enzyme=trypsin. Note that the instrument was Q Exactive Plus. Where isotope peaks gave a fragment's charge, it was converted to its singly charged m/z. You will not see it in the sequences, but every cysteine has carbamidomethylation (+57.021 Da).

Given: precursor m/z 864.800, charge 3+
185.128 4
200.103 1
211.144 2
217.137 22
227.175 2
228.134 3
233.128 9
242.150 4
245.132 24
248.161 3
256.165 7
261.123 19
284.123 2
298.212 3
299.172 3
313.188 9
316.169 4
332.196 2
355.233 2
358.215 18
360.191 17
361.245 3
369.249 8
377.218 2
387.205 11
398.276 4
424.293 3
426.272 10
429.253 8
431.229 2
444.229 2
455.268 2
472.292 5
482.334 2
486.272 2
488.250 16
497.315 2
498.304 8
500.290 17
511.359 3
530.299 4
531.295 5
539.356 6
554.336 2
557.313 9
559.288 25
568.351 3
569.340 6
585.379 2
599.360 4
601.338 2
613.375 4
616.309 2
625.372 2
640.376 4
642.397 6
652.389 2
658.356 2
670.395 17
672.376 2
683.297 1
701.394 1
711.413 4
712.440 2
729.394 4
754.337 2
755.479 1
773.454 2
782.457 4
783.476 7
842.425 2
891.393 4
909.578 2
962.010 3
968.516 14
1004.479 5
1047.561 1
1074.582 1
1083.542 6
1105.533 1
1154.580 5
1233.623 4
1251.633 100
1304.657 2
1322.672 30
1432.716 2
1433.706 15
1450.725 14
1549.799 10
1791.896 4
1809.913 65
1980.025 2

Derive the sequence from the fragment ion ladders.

The precursor is at m/z 864.800, its charge is 3+, and its neutral mass is 2591.378 Da.

We read the y series from the C-terminus, starting from water plus a proton (19.018):
y2 248.161: +229.143 = a gap, perhaps K + T
y3 361.245: +113.084 = L/I
y4 498.304: +137.059 = H
y5 569.340: +71.036 = A
y6 640.376: +71.036 = A
y7 711.413: +71.037 = A
y8 782.457: +71.044 = A
y10 968.516: +186.059 = a gap, perhaps A + D, or E + G
y11 1083.542: +115.026 = D
y12 1154.580: +71.038 = A
y13 1251.633: +97.053 = P
y14 1322.672: +71.039 = A
y15 1450.725: +128.053 = Q
y16 1549.799: +99.074 = V
y18 1809.913: +260.114 = a gap, perhaps L/I + M(+15.99), or P + Y
y20 1980.025: +170.112 = a gap, perhaps A + V, or G + L/I
Whole peptide (MH+) minus the last y ion: 612.36 = a stretch that the mass alone does not identify

Series: b; read from: N-terminus; start: a proton (1.007):
b2 245.132: +244.125 = a gap, perhaps F + P, or L/I + M
b3 358.215: +113.083 = L/I
b4 429.253: +71.038 = A
b5 500.290: +71.037 = A
b6 613.375: +113.085 = L/I
b7 670.395: +57.020 = G
b8 783.476: +113.081 = L/I

Result: <gap 244.125>LAALGL<gap 260.114>VQAPAD<gap 186.059>AAAAHL<gap 229.143>, incomplete where a mass is shown. L is written for L/I.

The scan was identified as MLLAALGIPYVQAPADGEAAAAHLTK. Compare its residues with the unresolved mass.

- ML: calculated 244.125, observed 244.125
- PY: calculated 260.116, observed 260.114
- GE: calculated 186.064, observed 186.059
- TK: calculated 229.143, observed 229.143
Total: 2591.378 Da calculated, 2591.378 Da from the precursor.

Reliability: 99%
Ion assignments: 185.128: LA internal, 200.103: QA internal, 211.144: IP internal, 217.137: a2, 227.175: LL internal, 228.134: VQ internal, 233.128: PY-CO internal, 242.150: ALG internal, 245.132: b2, 248.161: y2, 256.165: LAA internal, 261.123: PY internal, 284.123: PAD internal, 298.212: LLA internal, 299.172: VQA internal, 313.188: AALG internal, 355.233: ALGI internal, 358.215: b3, 360.191: PYV internal, 361.245: y3, 369.249: LLAA internal, 429.253: b4, 431.229: GIPY internal, 472.292: a5, 488.250: PYVQ internal, 498.304: y4, 500.290: b5, 559.288: PYVQA internal, 569.340: y5, 585.379: a6, 613.375: b6, 640.376: y6, 642.397: a7, 652.389: b7-H2O, 670.395: b7, 711.413: y7, 755.479: a8, 782.457: y8, 783.476: b8, 962.010: y19^2+, 968.516: y10, 1083.542: y11, 1154.580: y12, 1233.623: y13-H2O, 1251.633: y13, 1304.657: y14-H2O, 1322.672: y14, 1432.716: y15-H2O, 1433.706: y15-NH3, 1450.725: y15, 1549.799: y16, 1791.896: y18-H2O, 1809.913: y18, 1980.025: y20